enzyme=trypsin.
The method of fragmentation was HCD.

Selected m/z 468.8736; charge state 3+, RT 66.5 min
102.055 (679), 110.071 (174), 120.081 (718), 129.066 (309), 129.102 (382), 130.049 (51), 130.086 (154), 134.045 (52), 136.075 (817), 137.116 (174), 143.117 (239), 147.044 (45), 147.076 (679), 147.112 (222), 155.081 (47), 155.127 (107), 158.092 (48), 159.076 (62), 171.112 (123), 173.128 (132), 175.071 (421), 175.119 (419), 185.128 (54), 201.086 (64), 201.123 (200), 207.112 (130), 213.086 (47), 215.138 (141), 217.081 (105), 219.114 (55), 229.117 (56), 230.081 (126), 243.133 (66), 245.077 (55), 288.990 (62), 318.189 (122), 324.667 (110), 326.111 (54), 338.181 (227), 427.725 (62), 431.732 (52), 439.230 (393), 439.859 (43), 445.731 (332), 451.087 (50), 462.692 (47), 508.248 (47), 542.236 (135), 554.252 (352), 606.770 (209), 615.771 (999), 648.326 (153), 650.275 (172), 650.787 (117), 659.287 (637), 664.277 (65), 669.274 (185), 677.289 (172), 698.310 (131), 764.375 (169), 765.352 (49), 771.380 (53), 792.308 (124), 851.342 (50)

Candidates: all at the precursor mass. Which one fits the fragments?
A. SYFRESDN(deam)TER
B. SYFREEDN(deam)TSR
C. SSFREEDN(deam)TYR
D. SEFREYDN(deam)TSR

C, namely SSFREEDN(deam)TYR.

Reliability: confident, 99%
Assignments: y9++ (615.771), imm. Y (136.075), imm. F (120.081), imm. E (102.055), a2 (147.076), y10++ (659.287), b2 (175.071), y1 (175.119), y3 (439.230), y4 (554.252), y2 (338.181), y9-H2O++ (606.770), y10-H2O++ (650.275), y8++ (542.236), internal N(deam)T (217.081), internal ED (245.077), b7 (851.342), y1-NH3 (158.092), y10+++ (439.859)